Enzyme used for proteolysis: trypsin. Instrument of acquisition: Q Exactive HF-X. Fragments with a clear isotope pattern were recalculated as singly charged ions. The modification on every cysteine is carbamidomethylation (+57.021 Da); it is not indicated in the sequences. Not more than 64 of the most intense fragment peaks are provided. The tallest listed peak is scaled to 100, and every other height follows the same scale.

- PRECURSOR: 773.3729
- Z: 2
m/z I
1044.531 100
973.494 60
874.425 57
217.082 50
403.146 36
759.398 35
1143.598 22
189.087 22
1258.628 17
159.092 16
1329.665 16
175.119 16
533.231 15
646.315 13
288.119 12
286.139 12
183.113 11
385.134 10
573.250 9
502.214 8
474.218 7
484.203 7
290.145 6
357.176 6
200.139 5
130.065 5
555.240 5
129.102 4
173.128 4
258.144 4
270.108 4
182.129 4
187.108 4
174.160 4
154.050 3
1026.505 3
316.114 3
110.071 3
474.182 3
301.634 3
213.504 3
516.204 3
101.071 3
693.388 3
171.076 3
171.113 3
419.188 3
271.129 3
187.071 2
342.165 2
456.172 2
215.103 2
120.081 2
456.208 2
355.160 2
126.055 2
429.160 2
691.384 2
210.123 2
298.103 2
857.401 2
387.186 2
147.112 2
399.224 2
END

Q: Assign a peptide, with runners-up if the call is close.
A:
1. SEADVAVDLINEDR 99%

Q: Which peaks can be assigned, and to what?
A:
ion	m/z
y9	1044.53
y8	973.49
y7	874.43
b2	217.08
b4	403.15
y6	759.40
y10	1143.60
a2	189.09
y11	1258.63
y12	1329.67
y1	175.12
y4	533.23
y5	646.32
b3	288.12
internal-ADV	286.14
b4-H2O	385.13
b6	573.25
b5	502.21
a5	474.22
b5-H2O	484.20
y2	290.15
internal-INE	357.18
b6-H2O	555.24
b3-H2O	270.11
internal-DV-CO	187.11
internal-EAD	316.11
y4-NH3	516.20
internal-VA	171.11
y3	419.19
internal-AD	187.07
internal-DV	215.10
internal-EAD-H2O	298.10
y7-NH3	857.40
internal-AVDL	399.22